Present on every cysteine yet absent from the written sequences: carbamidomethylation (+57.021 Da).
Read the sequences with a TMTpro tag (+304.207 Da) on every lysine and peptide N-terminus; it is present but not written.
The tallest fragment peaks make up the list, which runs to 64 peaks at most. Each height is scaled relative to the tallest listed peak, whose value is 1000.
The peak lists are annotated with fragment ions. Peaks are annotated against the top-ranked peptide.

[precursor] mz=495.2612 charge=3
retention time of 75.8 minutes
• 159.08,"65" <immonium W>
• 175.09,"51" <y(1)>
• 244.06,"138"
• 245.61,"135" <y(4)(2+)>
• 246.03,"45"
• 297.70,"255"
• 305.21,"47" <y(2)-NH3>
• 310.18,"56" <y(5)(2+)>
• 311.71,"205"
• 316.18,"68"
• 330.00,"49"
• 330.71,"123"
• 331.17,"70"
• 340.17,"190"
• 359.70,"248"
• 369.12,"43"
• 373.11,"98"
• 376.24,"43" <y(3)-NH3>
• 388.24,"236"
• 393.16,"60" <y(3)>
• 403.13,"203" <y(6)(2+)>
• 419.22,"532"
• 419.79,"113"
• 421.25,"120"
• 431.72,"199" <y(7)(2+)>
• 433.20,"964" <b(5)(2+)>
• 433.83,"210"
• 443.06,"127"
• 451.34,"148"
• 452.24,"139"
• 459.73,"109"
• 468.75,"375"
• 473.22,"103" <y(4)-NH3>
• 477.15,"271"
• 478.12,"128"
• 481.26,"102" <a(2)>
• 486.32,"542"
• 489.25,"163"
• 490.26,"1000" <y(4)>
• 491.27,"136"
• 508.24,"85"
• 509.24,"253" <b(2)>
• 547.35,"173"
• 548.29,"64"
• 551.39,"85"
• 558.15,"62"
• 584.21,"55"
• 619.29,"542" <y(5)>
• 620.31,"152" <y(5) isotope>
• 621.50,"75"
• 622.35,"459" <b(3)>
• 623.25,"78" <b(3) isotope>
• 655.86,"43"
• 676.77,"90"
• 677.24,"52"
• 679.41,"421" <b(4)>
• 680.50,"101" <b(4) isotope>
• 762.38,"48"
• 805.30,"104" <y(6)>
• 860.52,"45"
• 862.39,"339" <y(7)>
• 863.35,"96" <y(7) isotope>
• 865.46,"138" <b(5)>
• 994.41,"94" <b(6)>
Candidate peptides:
1. M(+15.99)GLGWEPAFR - 99%
Mods: oxidation on M1 | Backbone bonds with an ion: 7 of 9 | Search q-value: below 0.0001 | Stretches of unproven order: M1-G2, A8-F9

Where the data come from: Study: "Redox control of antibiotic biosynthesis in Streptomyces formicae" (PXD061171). The biological material was derived from Streptomyces formicae. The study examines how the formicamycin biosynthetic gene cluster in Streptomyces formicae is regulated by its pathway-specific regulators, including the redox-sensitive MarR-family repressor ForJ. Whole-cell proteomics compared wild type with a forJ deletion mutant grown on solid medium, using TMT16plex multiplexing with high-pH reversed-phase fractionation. Sample conditions: material: whole-cell biomass; medium: SFM agar; time: 5 days growth. Enzymatic digestion was performed using trypsin. Instrument: Orbitrap Eclipse (fragmentation by CID). MS2 resolution: low (0.5 m/z tolerance).